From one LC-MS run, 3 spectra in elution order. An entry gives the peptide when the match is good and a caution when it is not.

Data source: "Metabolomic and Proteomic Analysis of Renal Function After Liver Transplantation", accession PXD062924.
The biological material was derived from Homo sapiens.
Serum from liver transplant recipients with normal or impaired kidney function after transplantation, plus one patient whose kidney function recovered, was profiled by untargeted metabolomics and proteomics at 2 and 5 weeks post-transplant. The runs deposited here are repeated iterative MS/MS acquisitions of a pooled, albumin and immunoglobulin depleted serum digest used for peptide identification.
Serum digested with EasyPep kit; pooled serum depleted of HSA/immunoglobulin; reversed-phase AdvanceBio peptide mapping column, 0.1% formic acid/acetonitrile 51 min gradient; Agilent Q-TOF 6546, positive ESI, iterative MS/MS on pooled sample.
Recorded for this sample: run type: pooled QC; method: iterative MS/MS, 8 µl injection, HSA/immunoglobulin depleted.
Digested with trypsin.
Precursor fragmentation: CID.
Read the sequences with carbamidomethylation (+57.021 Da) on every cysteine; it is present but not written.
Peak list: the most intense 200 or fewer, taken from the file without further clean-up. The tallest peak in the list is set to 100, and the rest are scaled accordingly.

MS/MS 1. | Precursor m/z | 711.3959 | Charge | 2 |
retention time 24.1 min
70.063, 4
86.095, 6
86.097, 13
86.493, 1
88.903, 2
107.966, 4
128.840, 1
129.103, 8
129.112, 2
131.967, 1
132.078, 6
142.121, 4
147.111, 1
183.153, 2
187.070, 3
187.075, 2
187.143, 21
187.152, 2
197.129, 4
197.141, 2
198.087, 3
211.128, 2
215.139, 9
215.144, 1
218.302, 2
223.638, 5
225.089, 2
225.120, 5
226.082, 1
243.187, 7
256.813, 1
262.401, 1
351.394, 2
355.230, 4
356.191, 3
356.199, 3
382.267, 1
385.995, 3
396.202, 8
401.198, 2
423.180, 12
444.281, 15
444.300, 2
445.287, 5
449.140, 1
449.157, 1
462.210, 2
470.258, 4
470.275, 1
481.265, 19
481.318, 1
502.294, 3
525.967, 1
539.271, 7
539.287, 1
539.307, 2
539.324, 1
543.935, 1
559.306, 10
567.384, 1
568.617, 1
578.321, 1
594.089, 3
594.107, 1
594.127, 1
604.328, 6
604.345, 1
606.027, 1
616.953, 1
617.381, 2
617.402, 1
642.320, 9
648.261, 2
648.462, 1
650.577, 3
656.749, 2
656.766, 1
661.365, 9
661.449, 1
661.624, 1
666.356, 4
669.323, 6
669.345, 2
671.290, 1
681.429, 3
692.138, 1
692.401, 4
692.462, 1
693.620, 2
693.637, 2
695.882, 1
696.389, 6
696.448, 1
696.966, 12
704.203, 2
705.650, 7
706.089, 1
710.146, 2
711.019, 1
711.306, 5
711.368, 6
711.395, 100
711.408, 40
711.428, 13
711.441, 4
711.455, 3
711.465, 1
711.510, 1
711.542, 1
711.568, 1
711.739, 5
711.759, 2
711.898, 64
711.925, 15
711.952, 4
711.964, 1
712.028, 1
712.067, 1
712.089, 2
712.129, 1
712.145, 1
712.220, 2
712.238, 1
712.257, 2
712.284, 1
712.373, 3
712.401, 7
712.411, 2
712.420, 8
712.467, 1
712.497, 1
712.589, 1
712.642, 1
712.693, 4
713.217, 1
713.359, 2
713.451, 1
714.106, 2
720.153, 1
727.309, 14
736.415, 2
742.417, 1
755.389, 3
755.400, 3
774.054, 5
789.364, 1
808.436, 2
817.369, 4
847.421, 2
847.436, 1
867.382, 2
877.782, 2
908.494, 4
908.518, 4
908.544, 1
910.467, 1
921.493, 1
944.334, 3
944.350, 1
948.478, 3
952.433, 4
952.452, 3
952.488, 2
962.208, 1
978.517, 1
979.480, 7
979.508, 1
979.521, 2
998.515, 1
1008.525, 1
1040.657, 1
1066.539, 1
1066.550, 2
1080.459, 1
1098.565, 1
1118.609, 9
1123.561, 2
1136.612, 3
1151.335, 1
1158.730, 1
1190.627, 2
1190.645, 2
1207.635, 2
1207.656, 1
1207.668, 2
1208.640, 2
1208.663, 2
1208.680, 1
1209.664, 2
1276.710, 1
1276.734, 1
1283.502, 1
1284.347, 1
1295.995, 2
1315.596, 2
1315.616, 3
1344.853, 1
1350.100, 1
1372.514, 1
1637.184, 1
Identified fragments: 147.111 y1 +K, 444.281 y4 +SPI, 559.306 y5 +D, 1136.612 y10, 1207.668 y11 +A, 604.328 y11++, 215.139 b2 +TL, 423.180 b4 +AD[+21.9819], 978.517 b9, 129.103 y1-H2O, 1118.609 y10-H2O, 1190.627 y11-NH3, 197.129 b2-H2O, 187.143 a2, 711.395 precursor++, 70.063 P immonium, 86.097 L/I immonium, 445.287 y4 isotope, 1208.663 y11 isotope, 1208.680 y11 isotope, 1209.664 y11 2nd isotope
Assignment: TLADLTLLDSPIK plus a sodium ion in place of a proton (+21.982 Da), site not determined
Reliability: 40%
Close rivals: anything else, probability 60%

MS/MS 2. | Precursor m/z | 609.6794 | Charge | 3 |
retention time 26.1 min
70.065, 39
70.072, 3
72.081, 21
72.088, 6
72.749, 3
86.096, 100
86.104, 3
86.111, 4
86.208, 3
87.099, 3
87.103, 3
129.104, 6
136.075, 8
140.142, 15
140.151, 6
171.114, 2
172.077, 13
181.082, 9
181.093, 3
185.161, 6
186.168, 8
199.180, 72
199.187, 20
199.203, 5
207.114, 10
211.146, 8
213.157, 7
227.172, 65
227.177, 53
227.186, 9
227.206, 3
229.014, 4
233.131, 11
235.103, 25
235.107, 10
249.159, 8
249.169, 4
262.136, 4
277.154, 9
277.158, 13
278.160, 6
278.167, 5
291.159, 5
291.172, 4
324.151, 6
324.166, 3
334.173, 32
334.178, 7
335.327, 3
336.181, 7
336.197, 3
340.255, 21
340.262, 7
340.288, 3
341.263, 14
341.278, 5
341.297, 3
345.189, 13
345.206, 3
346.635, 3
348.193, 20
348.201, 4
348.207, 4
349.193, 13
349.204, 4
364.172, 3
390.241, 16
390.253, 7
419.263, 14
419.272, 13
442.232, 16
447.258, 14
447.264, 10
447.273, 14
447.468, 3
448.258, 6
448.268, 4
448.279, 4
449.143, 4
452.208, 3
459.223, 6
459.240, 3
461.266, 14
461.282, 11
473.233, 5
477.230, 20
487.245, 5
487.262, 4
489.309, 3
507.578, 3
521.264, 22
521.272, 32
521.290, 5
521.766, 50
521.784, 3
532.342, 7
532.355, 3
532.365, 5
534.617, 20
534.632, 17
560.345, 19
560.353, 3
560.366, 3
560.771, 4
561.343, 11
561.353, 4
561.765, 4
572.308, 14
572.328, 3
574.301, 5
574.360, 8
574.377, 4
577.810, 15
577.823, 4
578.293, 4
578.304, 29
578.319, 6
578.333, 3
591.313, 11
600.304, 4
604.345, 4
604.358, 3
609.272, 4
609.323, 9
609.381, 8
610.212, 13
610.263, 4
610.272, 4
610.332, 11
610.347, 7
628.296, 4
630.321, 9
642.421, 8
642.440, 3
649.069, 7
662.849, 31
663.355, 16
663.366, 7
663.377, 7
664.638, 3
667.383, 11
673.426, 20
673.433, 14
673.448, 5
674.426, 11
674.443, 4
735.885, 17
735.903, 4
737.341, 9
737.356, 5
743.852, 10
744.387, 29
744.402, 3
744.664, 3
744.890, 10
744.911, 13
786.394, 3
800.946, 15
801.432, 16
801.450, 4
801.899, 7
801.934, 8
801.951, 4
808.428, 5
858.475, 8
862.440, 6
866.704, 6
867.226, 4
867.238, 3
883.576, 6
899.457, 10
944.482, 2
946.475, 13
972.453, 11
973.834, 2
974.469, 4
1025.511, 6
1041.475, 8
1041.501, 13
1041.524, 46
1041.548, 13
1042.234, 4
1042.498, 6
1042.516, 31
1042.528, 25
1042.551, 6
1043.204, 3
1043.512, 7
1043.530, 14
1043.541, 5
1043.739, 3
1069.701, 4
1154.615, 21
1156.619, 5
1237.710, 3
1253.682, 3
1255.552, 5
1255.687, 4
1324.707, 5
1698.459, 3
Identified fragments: 477.230 y5, 345.189 y7++ +VI, 944.482 y10 +T[-18.0106]GD, 1041.524 y11 +P, 521.264 y11++, 1154.615 y12 +L, 577.810 y12++, 1253.682 y13 +V, 1324.707 y14 +A, 662.849 y14++, 744.387 y15++ +Y, 800.946 y16++ +I, 227.177 b2 +LL, 340.262 b3 +I, 574.360 b5 +YA, 673.426 b6 +V, 883.576 b8 +LP, 1237.710 b12, 459.223 y5-H2O, 572.308 y6-H2O, 786.394 y8-H2O, 735.885 y15-NH3++, 199.180 a2, 334.178 int YAV, 348.193 int IYA, 390.241 int LIY, 447.258 int IYAV, 70.065 P immonium, 72.081 V immonium, 86.096 L/I immonium, 136.075 Y immonium, 663.355 y14++ isotope, 674.426 b6 isotope, 744.890 y15++ isotope, 801.450 y16++ isotope, 801.951 y16++ 2nd isotope
Assignment: LLIYAVLPT[-18.0106]GDVIGDSAK
Reliability: 25%
Close rivals: LLIYAVLPTGDVIGDS[-18.0106]AK, probability 25%; LLIYAVLPTGDVIGD[-18.0106]SAK, probability 15%; LLIYAVLPTGD[-18.0106]VIGDSAK, probability 15%; anything else, probability 20%
The doubt is over which residue is modified.

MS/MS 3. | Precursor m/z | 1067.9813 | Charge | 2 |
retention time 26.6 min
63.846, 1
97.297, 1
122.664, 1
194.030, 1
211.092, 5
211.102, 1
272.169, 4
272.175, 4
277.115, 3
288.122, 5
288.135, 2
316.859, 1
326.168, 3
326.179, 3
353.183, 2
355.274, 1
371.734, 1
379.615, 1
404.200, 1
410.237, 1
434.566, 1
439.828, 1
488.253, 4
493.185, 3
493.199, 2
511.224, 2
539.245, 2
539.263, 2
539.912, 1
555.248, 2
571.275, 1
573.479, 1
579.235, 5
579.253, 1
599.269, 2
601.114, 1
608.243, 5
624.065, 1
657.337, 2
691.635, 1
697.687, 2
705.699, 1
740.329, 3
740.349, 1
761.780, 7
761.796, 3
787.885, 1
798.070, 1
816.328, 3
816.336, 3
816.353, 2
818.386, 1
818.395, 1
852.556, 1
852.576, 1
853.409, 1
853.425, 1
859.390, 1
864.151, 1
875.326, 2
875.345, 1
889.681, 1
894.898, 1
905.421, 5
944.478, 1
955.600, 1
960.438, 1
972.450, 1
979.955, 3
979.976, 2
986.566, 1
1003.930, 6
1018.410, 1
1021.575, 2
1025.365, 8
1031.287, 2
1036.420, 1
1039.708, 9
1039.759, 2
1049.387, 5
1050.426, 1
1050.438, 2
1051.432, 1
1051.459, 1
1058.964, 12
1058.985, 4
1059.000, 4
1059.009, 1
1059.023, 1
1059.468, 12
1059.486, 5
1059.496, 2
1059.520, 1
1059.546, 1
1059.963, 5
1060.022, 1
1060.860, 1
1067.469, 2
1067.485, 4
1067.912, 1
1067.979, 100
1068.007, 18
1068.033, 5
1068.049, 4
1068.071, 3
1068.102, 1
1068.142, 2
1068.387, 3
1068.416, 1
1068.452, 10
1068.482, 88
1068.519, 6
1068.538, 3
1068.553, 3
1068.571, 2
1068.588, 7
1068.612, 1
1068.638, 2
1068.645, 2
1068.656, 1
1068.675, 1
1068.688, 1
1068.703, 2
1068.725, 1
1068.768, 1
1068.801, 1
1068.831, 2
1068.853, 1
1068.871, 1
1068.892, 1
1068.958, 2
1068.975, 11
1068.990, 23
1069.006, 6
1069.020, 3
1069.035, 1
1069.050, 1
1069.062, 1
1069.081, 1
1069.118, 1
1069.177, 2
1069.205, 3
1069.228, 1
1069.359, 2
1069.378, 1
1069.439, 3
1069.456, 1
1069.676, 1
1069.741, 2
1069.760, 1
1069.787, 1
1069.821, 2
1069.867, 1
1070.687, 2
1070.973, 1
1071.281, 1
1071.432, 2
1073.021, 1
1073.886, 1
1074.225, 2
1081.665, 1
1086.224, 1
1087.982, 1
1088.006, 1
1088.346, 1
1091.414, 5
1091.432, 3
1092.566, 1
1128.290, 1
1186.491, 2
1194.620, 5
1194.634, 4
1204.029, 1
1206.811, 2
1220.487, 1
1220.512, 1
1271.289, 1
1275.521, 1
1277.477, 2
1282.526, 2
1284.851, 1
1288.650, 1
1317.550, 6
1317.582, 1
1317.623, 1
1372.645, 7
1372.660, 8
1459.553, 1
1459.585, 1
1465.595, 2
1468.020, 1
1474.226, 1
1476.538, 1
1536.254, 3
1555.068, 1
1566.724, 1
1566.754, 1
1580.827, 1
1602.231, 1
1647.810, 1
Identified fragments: no ion series assigned
Assignment: no reliable match